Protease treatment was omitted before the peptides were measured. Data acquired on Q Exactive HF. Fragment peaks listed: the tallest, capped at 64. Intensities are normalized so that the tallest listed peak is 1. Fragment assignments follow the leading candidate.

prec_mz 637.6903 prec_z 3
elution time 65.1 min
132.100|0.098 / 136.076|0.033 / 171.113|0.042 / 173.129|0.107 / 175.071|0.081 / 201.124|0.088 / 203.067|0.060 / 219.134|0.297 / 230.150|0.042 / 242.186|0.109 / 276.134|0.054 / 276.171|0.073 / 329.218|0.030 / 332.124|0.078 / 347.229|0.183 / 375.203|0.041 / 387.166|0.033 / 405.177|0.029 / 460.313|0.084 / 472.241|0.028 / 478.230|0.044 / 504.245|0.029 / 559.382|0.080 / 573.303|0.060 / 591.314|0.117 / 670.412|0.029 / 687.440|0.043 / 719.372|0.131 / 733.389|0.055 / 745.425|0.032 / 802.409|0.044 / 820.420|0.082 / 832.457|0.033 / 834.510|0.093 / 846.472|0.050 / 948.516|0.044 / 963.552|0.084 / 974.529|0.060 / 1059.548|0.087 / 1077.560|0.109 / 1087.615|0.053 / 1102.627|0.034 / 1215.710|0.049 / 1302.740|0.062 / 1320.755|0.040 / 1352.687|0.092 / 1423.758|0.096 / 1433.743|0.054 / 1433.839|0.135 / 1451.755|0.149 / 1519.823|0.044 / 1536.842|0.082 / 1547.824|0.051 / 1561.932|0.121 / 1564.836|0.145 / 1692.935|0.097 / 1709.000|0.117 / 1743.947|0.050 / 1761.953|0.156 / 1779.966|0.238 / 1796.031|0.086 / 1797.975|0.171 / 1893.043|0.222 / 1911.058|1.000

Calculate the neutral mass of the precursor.
1910.049 Da, the result of (m/z minus 1.00728) times 3.

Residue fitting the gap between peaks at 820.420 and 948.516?
The residue matching the gap of 128.096 is lysine (K), residue mass 128.095.

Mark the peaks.
y1+ 132.10 | y2+ 219.13 | y3+ 347.23 | y4+ 460.31 | y5+ 559.38 | y6+ 687.44 | y7+ 834.51 | y8+ 963.55 | y11+ 1320.76 | y12+ 1433.84 | y13+ 1561.93 | y14+ 1709.00 | y15+ 1796.03 | b2+ 203.07 | b4+ 478.23 | b5+ 591.31 | b6+ 719.37 | b7+ 820.42 | b8+ 948.52 | b9+ 1077.56 | b11+ 1352.69 | b12+ 1451.76 | b13+ 1564.84 | b14+ 1692.94 | b15+ 1779.97 | y2-H2O+ 201.12 | y3-H2O+ 329.22 | y6-NH3+ 670.41 | y11-H2O+ 1302.74 | b3-H2O+ 332.12 | b5-H2O+ 573.30 | b7-H2O+ 802.41 | b9-H2O+ 1059.55 | b12-H2O+ 1433.74 | b13-NH3+ 1547.82 | b15-H2O+ 1761.95 | a2+ 175.07 | a12+ 1423.76 | a13+ 1536.84 | parent+ 1911.06 | int. TK 230.15 | int. KL 242.19 | int. FQ 276.13 | int. FK 276.17 | int. FQV 375.20 | int. EFQ-H2O 387.17 | int. EFQ 405.18 | int. EFQV 504.25

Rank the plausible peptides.
DSFKLQTKEFQVLKSL (prob. 99%)

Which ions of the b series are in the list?
b2, b4, b5, b6, b7, b8, b9, b11, b12, b13, b14 and b15.

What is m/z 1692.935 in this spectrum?
That's b14+ at m/z 1692.935, in other words the first 14 residues (DSFKLQTKEFQVLK), charge 1+.